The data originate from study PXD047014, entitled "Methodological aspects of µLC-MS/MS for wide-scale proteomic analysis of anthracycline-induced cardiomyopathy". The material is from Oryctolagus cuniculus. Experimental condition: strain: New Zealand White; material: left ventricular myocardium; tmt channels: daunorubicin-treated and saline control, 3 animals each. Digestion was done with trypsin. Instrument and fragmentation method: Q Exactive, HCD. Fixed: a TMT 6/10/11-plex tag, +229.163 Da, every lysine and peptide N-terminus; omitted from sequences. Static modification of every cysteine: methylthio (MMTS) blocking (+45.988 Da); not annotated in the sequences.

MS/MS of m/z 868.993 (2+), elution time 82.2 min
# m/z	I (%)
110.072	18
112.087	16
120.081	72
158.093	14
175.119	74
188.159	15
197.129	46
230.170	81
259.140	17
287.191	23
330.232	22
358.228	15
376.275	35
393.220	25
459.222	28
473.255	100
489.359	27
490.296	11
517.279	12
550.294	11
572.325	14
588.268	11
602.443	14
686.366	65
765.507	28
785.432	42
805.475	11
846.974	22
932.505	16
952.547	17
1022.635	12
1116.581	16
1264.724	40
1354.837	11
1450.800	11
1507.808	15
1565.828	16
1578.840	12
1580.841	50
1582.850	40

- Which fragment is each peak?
  175.119 (y1) | 490.296 (y4) | 805.475 (y7) | 952.547 (y8) | 1264.724 (y11) | 1450.800 (y13) | 287.191 (b1) | 358.228 (b2) | 473.255 (b3) | 572.325 (b4) | 686.366 (b5) | 785.432 (b6) | 932.505 (b7) | 158.093 (y1-NH3) | 259.140 (y2-NH3) | 1116.581 (b9-H2O) | 330.232 (a2) | 112.087 (R-NH3 immonium) | 120.081 (F immonium) | 230.170 (tag ion)

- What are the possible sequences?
  GADVNVFTTILTTR
P(correct): 0.99

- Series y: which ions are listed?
  y1, y4, y7, y8, y11 and y13.